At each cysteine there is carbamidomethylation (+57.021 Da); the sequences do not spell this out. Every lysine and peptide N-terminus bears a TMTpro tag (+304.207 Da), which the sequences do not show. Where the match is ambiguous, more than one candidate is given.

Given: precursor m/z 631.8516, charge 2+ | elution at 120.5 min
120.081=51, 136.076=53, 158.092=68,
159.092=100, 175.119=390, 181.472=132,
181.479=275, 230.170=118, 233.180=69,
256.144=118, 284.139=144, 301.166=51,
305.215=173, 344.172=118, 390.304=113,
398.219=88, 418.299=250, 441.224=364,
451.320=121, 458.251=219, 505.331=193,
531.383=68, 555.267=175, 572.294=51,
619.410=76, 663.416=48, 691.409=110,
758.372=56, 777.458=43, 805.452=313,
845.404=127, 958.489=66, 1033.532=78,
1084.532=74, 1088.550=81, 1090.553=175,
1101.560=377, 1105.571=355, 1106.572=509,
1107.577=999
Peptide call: ISWNPWR, confident
Modifications: only the fixed ones; Elemental formula: C54[13C]7H88N14[15N]2O13; Precursor error: -0.5 ppm; Backbone bonds with an ion: 5 of 6; Measured neutral mass: 1261.689 Da; Order taken from the database: P5-W6
Assigned peaks: y1-NH3 at 158.092, W immonium at 159.092, y1 at 175.119, whole tag at 305.215, y2-NH3 at 344.172, a1 at 390.304, b1 at 418.299, y3-NH3 at 441.224, y3 at 458.251, b2 at 505.331, y4-NH3 at 555.267, y4 at 572.294, a3 at 663.416, b3 at 691.409, y5 at 758.372, a4 at 777.458, b4 at 805.452, y6 at 845.404

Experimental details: Species listed for the study: Homo sapiens and Mus musculus. Sample conditions: run type: fraction series; material: hippocampus; tmt channels: wild type and Crbn knockout mice (4 each); fraction: 14. For digestion, trypsin was used. Instrument used: Orbitrap Eclipse. Fragmentation used: HCD.